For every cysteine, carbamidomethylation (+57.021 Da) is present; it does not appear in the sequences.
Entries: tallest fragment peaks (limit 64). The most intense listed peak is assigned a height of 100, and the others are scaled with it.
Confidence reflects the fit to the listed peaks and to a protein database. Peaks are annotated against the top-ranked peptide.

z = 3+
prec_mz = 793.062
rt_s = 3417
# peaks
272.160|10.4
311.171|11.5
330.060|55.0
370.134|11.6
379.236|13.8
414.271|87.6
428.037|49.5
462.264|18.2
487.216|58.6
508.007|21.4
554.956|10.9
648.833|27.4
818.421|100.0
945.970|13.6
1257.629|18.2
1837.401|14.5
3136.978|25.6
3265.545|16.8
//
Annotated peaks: 818.421 y14 2+ | 487.216 b5 | 1257.629 y10 | 379.236 internal-PPLA | 945.970 y17 2+ | 370.134 b4-H2O | 311.171 internal-NVP
Assignment: DGTNVPGTPPLAPLDHYEQEVK, probability 60%

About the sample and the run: Experimental condition: organism: Bacillus sp. Peptides were generated by digestion with trypsin.